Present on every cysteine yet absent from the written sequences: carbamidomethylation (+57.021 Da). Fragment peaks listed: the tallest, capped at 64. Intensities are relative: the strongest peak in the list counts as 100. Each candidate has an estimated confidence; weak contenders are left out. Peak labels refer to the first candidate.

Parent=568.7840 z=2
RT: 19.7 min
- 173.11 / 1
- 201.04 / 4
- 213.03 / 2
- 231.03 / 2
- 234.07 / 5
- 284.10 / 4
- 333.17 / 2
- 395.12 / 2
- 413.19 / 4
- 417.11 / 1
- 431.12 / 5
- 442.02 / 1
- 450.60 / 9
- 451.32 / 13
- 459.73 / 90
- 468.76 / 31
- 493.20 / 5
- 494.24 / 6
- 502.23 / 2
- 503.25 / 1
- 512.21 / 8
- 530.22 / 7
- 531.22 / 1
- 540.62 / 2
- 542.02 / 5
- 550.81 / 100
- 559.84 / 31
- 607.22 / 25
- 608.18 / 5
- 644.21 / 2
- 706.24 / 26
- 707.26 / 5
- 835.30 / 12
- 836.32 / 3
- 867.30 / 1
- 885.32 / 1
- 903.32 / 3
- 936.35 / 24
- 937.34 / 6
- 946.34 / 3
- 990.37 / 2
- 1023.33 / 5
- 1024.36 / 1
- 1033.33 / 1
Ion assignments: y2 (234.07), y3 (333.17), y4 (493.20), y5 (607.22), y6 (706.24), y7 (835.30), y8 (936.35), y8 2+ (468.76), y9 (1023.33), b2 (201.04), b4 (431.12), b5 (530.22), b6 (644.21), b8 (903.32), b9 (990.37), y8-H2O 2+ (459.73), b3-H2O (284.10), b4-H2O (413.19), b8-H2O (885.32), parent-H2O 2+ (559.84), b5 iso1 (531.22), y5 iso1 (608.18), y6 iso1 (707.26), y7 iso1 (836.32), y8 iso1 (937.34), y9 iso1 (1024.36)
Possible sequences:
* LSTEVNCVSK (0.99)
Mods: only the fixed ones
Precursor error: -0.8 ppm
Matched intensity: 66%
Order not fixed by the main ion series: none

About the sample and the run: Sample conditions: run type: standard; material: synthetic tryptic peptide pool. Instrument and fragmentation method: Orbitrap Fusion ETD, CID. Fragment masses are of low resolution, good to about 0.5 m/z. The peptides are synthetic standards.